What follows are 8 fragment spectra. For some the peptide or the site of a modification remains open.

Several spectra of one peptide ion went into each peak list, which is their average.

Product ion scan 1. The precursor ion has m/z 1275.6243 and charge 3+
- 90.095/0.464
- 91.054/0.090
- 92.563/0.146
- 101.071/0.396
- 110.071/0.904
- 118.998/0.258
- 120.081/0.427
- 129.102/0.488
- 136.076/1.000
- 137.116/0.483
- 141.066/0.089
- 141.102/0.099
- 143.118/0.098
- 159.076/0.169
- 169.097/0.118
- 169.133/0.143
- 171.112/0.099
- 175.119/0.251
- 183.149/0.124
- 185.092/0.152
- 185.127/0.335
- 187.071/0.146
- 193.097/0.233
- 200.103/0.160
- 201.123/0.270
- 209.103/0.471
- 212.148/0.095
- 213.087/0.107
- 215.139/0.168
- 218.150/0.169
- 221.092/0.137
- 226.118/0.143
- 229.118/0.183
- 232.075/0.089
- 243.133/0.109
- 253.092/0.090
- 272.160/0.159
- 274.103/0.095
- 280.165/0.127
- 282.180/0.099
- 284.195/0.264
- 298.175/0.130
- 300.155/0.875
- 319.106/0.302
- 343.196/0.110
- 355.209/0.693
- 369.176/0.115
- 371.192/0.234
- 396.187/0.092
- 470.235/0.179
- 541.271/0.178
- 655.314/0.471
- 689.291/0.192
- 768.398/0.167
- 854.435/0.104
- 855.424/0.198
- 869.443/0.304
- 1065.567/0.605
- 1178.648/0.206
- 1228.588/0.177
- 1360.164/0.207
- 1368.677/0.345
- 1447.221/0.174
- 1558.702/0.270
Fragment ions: 218.150 is y2; 355.209 is y3; 470.235 is y4; 541.271 is y5; 655.314 is y6; 768.398 is y7; 869.443 is y8; 1065.567 is y10; 1178.648 is y11; 1368.677 is y25 2+; 187.071 is b2; 300.155 is b3; 371.192 is b4; 689.291 is b7; 129.102 is y1-H2O; 201.123 is y2-NH3; 1360.164 is y25-NH3 2+; 159.076 is a2; 272.160 is a3; 343.196 is a4; 143.118 is int(LG-CO); 171.112 is int(LG); 185.092 is int(PS); 185.127 is int(LA); 209.103 is int(HA); 215.139 is int(TI); 229.118 is int(DL); 232.075 is int(QC); 253.092 is int(DH); 274.103 is int(GDT); 280.165 is int(PVT-H2O); 298.175 is int(PVT); 319.106 is int(SQC); 101.071 is immonium Q; 110.071 is immonium H; 136.076 is immonium Y
Rank 1: ADLASQCMLGVPSYDRPLVQGDTNDLPVTINADHAK (90%)
Modifications: none; Molecular formula: C163H262N46O56S2; Cleavages seen: 14 of 35

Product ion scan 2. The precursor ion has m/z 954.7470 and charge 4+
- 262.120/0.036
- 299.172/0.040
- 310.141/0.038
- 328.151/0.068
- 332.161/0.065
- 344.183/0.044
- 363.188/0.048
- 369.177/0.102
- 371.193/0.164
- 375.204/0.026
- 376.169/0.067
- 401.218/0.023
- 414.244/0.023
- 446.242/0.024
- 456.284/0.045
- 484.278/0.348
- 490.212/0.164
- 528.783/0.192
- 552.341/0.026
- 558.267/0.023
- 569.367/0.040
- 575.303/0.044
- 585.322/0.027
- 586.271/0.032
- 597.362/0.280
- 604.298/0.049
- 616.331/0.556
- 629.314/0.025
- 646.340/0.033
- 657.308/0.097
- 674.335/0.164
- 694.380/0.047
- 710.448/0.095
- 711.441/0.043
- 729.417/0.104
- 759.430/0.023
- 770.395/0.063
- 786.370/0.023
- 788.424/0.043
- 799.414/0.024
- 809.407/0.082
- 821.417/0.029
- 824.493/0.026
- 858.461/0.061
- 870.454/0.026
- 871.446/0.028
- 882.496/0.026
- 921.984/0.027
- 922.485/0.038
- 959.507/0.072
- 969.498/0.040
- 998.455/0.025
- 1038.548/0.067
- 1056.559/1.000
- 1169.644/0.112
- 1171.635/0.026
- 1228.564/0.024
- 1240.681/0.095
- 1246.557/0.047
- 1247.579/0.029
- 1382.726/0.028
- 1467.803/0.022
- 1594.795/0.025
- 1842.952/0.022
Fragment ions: 363.188 is y3; 616.331 is y6; 729.417 is y7; 858.461 is y8; 959.507 is y9; 1056.559 is y10; 528.783 is y10 2+; 1169.644 is y11; 585.322 is y11 2+; 1240.681 is y12; 1467.803 is y14; 921.984 is y17 2+; 484.278 is b5; 597.362 is b6; 710.448 is b7; 882.496 is b9; 1382.726 is b14; 1038.548 is y10-H2O; 1594.795 is b16-H2O; 456.284 is a5; 569.367 is a6; 262.120 is int(FN); 299.172 is int(NLA); 310.141 is int(PTE-H2O); 328.151 is int(PTE); 344.183 is int(TEL); 369.177 is int(PGVD); 375.204 is int(FNL); 376.169 is int(PMF); 446.242 is int(FNLA); 490.212 is int(PMFN); 674.335 is int(PMFNLA); 711.441 is b7 M+1; 922.485 is y17 2+ M+1
Rank 1: AIIDAILN(deam)GSLDNAETFTLPMFNLAIPTELPGVDTK (80%) or AIIDAILNGSLDN(deam)AETFTLPMFNLAIPTELPGVDTK (10%)

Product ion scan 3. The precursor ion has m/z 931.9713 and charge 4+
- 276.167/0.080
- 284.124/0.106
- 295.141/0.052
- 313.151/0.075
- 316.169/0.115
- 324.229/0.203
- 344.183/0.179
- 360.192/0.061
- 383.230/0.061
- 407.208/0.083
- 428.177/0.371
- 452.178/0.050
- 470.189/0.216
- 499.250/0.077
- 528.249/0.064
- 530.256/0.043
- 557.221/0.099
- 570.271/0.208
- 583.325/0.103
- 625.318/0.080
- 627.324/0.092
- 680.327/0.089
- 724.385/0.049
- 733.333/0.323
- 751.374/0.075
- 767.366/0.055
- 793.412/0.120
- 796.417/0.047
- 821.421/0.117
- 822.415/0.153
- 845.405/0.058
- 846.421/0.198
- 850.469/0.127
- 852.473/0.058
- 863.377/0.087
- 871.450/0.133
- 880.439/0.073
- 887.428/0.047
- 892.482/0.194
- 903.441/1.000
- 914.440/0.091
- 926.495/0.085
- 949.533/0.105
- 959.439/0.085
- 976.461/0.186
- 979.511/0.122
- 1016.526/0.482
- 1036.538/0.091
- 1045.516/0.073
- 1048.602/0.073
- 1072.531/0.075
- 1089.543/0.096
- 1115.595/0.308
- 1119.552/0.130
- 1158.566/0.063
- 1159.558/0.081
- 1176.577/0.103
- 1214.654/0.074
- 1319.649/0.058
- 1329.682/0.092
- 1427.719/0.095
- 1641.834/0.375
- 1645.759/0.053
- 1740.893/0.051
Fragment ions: 276.167 is y2; 407.208 is y3; 570.271 is y4; 733.333 is y5; 846.421 is y6; 903.441 is y7; 1016.526 is y8; 1115.595 is y9; 1214.654 is y10; 1329.682 is y11; 1641.834 is y14; 821.421 is y14 2+; 1740.893 is y15; 316.169 is b3; 284.124 is int(PAN(deam)); 295.141 is int(PSQ-H2O); 313.151 is int(PSQ); 324.229 is int(PII); 428.177 is int(PSQD); 470.189 is int(PAN(deam)GE)
Rank 1: ALMM(ox)STNNILSPAN(deam)GEPIIVPSQDVVLGLYYMTR (55%) or ALMM(ox)STN(deam)NILSPANGEPIIVPSQDVVLGLYYMTR (15%) or ALMM(ox)STNN(deam)ILSPANGEPIIVPSQDVVLGLYYMTR (15%)

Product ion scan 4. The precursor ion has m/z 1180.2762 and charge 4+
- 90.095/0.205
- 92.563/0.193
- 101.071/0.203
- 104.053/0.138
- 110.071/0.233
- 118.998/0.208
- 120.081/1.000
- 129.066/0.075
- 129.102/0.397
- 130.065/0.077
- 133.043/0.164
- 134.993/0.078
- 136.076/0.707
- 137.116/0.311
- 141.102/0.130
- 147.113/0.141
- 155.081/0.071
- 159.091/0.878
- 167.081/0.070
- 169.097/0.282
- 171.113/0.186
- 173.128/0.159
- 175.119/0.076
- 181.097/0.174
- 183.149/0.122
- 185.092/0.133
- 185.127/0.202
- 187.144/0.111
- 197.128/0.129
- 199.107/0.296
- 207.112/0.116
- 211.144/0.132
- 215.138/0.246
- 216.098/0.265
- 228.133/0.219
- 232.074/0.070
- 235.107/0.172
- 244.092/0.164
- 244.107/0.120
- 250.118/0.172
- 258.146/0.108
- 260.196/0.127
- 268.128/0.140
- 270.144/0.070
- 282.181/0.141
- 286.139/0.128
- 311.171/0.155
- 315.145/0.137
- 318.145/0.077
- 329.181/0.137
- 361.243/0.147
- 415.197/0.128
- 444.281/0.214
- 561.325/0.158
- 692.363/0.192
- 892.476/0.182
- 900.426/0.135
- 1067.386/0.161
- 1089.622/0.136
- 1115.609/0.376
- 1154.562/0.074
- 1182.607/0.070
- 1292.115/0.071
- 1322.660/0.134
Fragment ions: 147.113 is y1; 260.196 is y2; 361.243 is y3; 561.325 is y5; 692.363 is y6; 892.476 is y8; 1154.562 is y10; 1322.660 is y12; 129.066 is b2; 315.145 is b3; 1067.386 is b9; 129.102 is y1-H2O; 101.071 is a2; 268.128 is int(PTS-H2O); 286.139 is int(PTS); 104.053 is immonium M; 110.071 is immonium H; 120.081 is immonium F; 133.043 is immonium C(cam); 136.076 is immonium Y; 159.091 is immonium W
Rank 1: AGWC(cam)ADYNEPTSFLN(deam)TMLSNSSM(ox)NTAHYKSPAFDSIMAETLK (25%) or AGWC(cam)ADYNEPTSFLNTMLSN(deam)SSM(ox)NTAHYKSPAFDSIMAETLK (20%) or AGWC(cam)ADYNEPTSFLNTMLSNSSM(ox)N(deam)TAHYKSPAFDSIMAETLK (20%) or AGWC(cam)ADYNEPTSFLNTM(ox)LSN(deam)SSMNTAHYKSPAFDSIMAETLK (20%)

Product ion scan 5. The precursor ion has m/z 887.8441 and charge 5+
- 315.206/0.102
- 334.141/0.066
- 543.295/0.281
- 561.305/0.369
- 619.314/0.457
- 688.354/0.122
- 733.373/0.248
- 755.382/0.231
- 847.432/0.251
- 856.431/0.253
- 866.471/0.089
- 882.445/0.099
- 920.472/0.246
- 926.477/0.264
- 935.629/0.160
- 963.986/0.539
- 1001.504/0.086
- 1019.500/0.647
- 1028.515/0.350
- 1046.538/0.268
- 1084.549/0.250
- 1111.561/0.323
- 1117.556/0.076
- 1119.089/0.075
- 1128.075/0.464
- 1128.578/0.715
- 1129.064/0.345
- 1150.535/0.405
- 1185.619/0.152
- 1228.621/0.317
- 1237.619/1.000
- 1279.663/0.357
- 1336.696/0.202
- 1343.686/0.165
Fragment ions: 926.477 is y7; 1237.619 is y10; 619.314 is y10 2+; 1336.696 is y11; 733.373 is y12 2+; 920.472 is y15 2+; 963.986 is y16 2+; 1084.549 is y18 2+; 1128.075 is y19 2+; 561.305 is b6; 1019.500 is y17-NH3 2+; 543.295 is b6-H2O; 688.354 is int(PVFMVN); 1128.578 is y19 2+ M+1; 1129.064 is y19 2+ M+2
Rank 1: AFATGLPVFMVNTN(deam)TWQTSLSLQSFNLEVPVDDHERIEK (25%) or AFATGLPVFMVN(deam)TNTWQTSLSLQSFNLEVPVDDHERIEK (25%) or AFATGLPVFMVNTNTWQTSLSLQSFN(deam)LEVPVDDHERIEK (5%)

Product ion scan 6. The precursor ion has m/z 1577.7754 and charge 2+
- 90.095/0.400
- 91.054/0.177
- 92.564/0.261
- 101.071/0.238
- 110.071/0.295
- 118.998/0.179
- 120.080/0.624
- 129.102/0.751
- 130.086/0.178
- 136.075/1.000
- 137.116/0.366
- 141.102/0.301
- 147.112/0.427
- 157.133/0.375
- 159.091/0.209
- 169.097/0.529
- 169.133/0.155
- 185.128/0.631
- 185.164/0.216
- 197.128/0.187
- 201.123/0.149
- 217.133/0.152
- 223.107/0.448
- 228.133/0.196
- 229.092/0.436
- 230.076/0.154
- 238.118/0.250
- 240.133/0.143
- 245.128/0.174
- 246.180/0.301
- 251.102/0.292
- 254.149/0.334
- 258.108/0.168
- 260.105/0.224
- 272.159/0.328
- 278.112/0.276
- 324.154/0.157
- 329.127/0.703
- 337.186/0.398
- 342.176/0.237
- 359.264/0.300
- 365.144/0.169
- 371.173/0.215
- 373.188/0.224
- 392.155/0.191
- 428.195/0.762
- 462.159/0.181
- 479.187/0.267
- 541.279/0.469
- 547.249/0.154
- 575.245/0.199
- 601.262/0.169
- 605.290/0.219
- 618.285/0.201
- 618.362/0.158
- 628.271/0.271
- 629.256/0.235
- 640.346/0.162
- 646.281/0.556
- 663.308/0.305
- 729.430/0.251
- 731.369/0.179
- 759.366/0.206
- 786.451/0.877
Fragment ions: 147.112 is y1; 246.180 is y2; 359.264 is y3; 618.362 is y5; 786.451 is y7; 185.128 is b2; 272.159 is b3; 663.308 is b6; 129.102 is y1-H2O; 130.086 is y1-NH3; 254.149 is b3-H2O; 646.281 is b6-NH3; 759.366 is b7-NH3; 157.133 is a2; 258.108 is int(DAA); 329.127 is int(PAC(cam)); 342.176 is int(NNI); 365.144 is int(SYN); 373.188 is int(C(cam)VI); 392.155 is int(YNN); 428.195 is int(PAC(cam)V); 479.187 is int(SYNN); 541.279 is int(PAC(cam)VI); 640.346 is int(PAC(cam)VIV); 120.080 is immonium F; 136.075 is immonium Y
Rank 1: ALSYNNIADTDAALECVKEFAEPAC(cam)VIVK (90%)
Modifications: carbamidomethylation on C25; Molecular formula: C138H220N34O46S2; Cleavages seen: 8 of 28

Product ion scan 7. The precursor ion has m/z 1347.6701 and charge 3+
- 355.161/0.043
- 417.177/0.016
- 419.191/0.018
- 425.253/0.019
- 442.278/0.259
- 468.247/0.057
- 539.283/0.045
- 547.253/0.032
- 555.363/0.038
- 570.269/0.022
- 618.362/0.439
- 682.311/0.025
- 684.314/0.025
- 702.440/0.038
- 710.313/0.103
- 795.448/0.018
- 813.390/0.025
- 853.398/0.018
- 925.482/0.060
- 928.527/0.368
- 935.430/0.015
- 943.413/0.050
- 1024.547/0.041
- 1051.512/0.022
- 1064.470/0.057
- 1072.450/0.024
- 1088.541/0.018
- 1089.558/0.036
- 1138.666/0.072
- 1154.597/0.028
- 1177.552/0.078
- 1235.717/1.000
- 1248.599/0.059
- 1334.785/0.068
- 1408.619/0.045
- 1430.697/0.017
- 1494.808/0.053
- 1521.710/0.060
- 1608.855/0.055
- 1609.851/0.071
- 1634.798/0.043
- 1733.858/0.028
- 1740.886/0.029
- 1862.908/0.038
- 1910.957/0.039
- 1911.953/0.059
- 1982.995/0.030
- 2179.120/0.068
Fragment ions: 442.278 is y4; 555.363 is y5; 702.440 is y6; 928.527 is y8; 1138.666 is y10; 1235.717 is y11; 618.362 is y11 2+; 1334.785 is y12; 1494.808 is y13; 1609.851 is y14; 1740.886 is y15; 1911.953 is y17; 1982.995 is y18; 2179.120 is y20; 419.191 is b4; 547.253 is b5; 710.313 is b6; 935.430 is b8; 1064.470 is b9; 1177.552 is b10; 1248.599 is b11; 1408.619 is b12; 1521.710 is b13; 1634.798 is b14; 1733.858 is b15; 1862.908 is b16; 425.253 is y4-NH3; 355.161 is int(PQE); 468.247 is int(PQEI); 539.283 is int(PQEIA); 570.269 is int(PVAGNM)
Rank 1: AAFEQYPQEIAC(cam)IIVEPVAGNMN(deam)C(cam)VPPLPEFLPGLR (85%) or AAFEQYPQEIAC(cam)IIVEPVAGN(deam)MNC(cam)VPPLPEFLPGLR (15%)
Modifications: carbamidomethylation on C12, deamidation on N23 and carbamidomethylation on C24; Molecular formula: C183H282N44O53S3; Cleavages seen: 24 of 35

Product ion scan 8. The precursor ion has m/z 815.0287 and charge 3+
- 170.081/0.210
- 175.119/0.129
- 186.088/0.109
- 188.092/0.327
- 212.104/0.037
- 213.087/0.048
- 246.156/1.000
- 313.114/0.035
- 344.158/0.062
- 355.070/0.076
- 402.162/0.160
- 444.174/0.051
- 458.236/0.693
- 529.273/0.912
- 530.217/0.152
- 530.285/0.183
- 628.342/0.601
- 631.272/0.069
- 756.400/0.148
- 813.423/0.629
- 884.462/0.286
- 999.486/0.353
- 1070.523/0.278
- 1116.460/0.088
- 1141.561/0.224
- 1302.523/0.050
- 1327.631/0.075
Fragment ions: 175.119 is y1; 246.156 is y2; 458.236 is y4; 529.273 is y5; 628.342 is y6; 756.400 is y7; 813.423 is y8; 884.462 is y9; 999.486 is y10; 1070.523 is y11; 1141.561 is y12; 1327.631 is y14; 402.162 is b5; 530.217 is b6; 631.272 is b7; 1116.460 is b12; 1302.523 is b14; 344.158 is y3-NH3; 313.114 is b4-H2O; 186.088 is int(GQ); 213.087 is int(PD); 530.285 is y5 M+1
Rank 1: ADSGAQTNN(deam)GQAN(deam)AAADAGQVAPDAR (75%) or ADSGAQTN(deam)NGQAN(deam)AAADAGQVAPDAR (10%) or ADSGAQTN(deam)N(deam)GQANAAADAGQVAPDAR (10%)

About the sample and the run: In terms of species, the sample is from Escherichia coli. The peptide ions were fragmented by HCD.